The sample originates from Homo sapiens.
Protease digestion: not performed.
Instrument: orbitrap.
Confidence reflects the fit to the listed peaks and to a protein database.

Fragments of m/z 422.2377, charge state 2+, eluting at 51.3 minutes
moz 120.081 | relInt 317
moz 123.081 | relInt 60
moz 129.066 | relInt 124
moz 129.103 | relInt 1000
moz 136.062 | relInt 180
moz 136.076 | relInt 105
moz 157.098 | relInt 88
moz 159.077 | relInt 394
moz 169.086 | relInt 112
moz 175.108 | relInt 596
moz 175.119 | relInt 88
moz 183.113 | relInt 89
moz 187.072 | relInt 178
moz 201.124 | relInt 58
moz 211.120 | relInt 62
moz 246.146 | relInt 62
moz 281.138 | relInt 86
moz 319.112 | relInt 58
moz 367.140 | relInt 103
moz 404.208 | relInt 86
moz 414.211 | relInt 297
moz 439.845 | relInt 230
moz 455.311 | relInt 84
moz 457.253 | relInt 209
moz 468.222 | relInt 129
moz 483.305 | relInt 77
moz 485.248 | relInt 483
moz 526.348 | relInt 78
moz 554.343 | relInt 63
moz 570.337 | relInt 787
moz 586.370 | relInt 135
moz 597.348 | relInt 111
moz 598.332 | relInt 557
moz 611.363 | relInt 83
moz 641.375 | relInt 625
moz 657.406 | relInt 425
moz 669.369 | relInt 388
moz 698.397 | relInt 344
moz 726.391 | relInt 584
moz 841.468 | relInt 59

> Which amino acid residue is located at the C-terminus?
The residue is valine (V).

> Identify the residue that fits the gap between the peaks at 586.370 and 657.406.
The distance between the peaks is 71.036, which fits the residue mass of alanine (A), 71.037.

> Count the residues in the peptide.
Residue count: 9.

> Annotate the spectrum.
internal AG (129.066), y2-H2O (157.098), a2 (159.077), y2 (175.108), b2 (187.072), y3 (246.146), b4 (414.211), a5 (457.253), b5-NH3 (468.222), b5 (485.248), a6 (570.337), y6 (586.370), b6 (598.332), a7 (641.375), y7 (657.406), b7 (669.369), a8 (698.397), b8 (726.391)

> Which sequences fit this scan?
#1 DAARAIAGV: 0.99

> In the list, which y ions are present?
y2, y3, y6 and y7.

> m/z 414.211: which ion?
m/z: 414.211 | Ion: b4 | Description: the first 4 residues (DAAR), charge 1+

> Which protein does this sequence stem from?
Eukaryotic translation initiation factor 3 subunit G (EIF3G, O75821), residues 292 to 300.